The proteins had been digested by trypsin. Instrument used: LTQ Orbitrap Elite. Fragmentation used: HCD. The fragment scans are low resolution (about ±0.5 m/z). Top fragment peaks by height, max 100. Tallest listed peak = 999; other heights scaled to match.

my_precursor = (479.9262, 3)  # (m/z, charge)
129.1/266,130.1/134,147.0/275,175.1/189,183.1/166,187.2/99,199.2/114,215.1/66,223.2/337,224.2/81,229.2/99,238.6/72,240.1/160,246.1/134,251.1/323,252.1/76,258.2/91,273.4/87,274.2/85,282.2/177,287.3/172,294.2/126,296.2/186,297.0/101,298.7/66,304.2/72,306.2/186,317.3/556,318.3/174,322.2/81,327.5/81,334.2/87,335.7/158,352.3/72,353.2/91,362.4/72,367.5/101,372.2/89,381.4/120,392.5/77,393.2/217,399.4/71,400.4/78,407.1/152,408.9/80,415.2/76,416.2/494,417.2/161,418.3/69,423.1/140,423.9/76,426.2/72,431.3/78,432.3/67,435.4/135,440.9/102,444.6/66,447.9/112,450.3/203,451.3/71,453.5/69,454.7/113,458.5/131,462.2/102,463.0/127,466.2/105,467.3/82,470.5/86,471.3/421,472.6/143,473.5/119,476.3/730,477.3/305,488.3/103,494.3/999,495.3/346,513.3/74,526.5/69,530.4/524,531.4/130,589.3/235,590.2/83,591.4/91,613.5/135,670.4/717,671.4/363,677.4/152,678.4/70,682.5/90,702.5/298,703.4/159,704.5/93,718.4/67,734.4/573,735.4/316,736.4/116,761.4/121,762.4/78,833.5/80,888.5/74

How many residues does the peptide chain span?
14 residues long.

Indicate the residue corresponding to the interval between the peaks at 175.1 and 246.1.
The gap comes to 71.0. The residue that fits is alanine (A), residue mass 71.0.

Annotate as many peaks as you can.
175.1 (y1 +R); 246.1 (y2 +A); 317.3 (y3 +A); 416.2 (y4 +V); 530.4 (y5 +N); 677.4 (y6 +M(ox)); 734.4 (y7 +G); 251.1 (b2 +HI); 322.2 (b3 +A); 393.2 (b4 +A); 494.3 (b5 +T); 591.4 (b6 +P); 296.2 (b6^2); 761.4 (b8 +IG); 381.4 (b8^2); 454.7 (b9^2 +M(ox)); 229.2 (y2-NH3); 513.3 (y5-NH3); 304.2 (b3-H2O); 476.3 (b5-H2O); 223.2 (a2); 294.2 (a3); 417.2 (y4 13C); 477.3 (b5-H2O 13C); 495.3 (b5 13C); 531.4 (y5 13C); 678.4 (y6 13C); 735.4 (y7 13C)

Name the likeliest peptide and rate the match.
HIAATPIGM(ox)NVAAR
Assignment confidence: high, 99%